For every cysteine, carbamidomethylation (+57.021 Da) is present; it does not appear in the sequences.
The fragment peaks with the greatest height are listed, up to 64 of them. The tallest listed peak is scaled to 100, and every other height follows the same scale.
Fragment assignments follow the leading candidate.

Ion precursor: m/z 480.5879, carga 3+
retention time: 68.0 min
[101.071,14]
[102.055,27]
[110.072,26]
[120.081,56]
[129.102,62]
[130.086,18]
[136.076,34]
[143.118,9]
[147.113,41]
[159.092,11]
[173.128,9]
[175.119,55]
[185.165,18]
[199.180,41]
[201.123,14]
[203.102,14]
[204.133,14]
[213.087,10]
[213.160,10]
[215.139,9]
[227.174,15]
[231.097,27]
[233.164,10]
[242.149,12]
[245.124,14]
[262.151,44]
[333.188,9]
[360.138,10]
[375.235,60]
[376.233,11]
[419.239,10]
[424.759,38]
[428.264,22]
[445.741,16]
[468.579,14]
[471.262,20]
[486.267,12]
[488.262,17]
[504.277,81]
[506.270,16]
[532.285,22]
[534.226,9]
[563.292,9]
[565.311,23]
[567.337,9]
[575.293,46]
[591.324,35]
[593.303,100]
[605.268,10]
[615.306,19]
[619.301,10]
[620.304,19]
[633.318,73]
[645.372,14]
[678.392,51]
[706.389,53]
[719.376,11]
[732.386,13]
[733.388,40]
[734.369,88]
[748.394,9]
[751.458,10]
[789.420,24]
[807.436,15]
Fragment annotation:
175.119 → y1 +R
262.151 → y2 +S
375.235 → y3 +I
504.277 → y4 +E
633.318 → y5 +E
734.369 → y6 +T
419.239 → b3 +RYV
506.270 → b4 +S
593.303 → b5 +S
706.389 → b6 +L
807.436 → b7 +T
245.124 → y2-NH3
486.267 → y4-H2O
615.306 → y5-H2O
488.262 → b4-H2O
575.293 → b5-H2O
789.420 → b7-H2O
565.311 → a5
678.392 → a6
173.128 → int(SL-CO)
201.123 → int(SL)
203.102 → int(TE-CO)
213.087 → int(TE-H2O)
215.139 → int(LT)
231.097 → int(TE)
360.138 → int(TEE)
102.055 → imm E
136.076 → imm Y
Hits:
#1 RYVSSLTEEISR (99%)
Modified residues: none; Mass error: +0.2 ppm; Share of listed intensity explained: 57%; Bond coverage: 9 of 11; From protein: Protein ERGIC-53 (Lman1, Q9D0F3); Residues: 369-380; Neutral mass: 1438.742 Da; Order not shown by the fragments: R1-V3

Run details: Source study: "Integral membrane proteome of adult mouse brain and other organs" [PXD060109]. Sample: Mus musculus. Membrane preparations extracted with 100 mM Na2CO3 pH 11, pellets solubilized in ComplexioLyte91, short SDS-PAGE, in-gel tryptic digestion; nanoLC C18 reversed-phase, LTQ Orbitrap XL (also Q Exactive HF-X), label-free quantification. Recorded for this sample: genotype: wild type; material: spleen; extract: integral membrane fraction (carbonate-extracted); time: adult. Proteolysis was carried out with trypsin.